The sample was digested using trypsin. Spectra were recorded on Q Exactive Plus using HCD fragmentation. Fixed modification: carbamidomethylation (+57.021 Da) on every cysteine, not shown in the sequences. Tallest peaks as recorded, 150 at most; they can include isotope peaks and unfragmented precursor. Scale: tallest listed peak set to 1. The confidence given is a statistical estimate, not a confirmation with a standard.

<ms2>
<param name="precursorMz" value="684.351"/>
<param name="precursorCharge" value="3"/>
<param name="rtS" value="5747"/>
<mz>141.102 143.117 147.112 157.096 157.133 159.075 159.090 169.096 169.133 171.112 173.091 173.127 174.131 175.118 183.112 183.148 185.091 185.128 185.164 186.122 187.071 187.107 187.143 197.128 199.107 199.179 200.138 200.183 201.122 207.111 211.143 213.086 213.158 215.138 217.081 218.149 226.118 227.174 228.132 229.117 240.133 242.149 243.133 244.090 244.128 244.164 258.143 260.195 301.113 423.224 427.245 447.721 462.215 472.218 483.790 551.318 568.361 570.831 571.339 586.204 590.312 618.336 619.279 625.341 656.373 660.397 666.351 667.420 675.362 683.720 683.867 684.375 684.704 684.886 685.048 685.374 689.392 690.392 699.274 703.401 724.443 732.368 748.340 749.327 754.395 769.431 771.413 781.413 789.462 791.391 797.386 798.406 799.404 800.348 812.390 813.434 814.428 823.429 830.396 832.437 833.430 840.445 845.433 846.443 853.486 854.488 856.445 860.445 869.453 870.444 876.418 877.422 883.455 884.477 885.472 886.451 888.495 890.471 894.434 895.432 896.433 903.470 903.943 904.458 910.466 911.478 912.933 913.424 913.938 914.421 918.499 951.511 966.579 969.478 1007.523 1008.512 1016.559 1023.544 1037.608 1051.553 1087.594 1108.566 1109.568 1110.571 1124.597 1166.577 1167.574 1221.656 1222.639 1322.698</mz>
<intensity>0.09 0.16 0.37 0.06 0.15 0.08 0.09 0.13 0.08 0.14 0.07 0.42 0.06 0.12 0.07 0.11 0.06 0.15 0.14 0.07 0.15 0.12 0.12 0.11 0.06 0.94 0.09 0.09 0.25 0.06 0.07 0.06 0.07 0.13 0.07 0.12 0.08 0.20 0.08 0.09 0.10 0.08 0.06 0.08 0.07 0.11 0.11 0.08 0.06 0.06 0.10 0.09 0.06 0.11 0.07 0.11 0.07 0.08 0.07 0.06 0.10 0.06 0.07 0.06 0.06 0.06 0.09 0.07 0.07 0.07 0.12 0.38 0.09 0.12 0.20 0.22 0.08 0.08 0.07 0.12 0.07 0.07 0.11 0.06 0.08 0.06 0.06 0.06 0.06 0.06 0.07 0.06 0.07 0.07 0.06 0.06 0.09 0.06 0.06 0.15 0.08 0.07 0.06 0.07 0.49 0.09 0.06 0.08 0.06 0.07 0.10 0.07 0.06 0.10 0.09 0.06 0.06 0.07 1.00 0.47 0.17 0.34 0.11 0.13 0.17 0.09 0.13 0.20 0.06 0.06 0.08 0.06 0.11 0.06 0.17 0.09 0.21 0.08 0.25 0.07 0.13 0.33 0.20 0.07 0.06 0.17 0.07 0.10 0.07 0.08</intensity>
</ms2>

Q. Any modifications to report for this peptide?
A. Modifications to report: none.

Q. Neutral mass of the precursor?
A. The value is 2050.031 Da, the product of (m/z − 1.00728) and 3.

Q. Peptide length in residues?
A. The peptide has 19 residues.

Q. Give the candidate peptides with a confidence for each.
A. LIGGGESDTITIPMDKFEK
Reliability: confident, 99%
Other contenders: none in contention

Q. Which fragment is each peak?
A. 147.112 [y1] | 199.179 [a2] | 200.183 [a2 isotope] | 227.174 [b2] | 228.132 [IGG internal] | 244.090 [GGE internal] | 258.143 [y2-18] | 301.113 [GGGE internal] | 423.224 [y3] | 447.721 [y7^2+] | 472.218 [PMDK internal] | 551.318 [y4] | 666.351 [y5] | 797.386 [y6] | 830.396 [b9] | 876.418 [y7-18] | 877.422 [y7-18 isotope] | 894.434 [y7] | 895.432 [y7 isotope] | 896.433 [y7 2nd isotope] | 912.933 [y17^2+] | 969.478 [y18^2+] | 1007.523 [y8] | 1108.566 [y9] | 1109.568 [y9 isotope] | 1110.571 [y9 2nd isotope] | 1221.656 [y10] | 1322.698 [y11]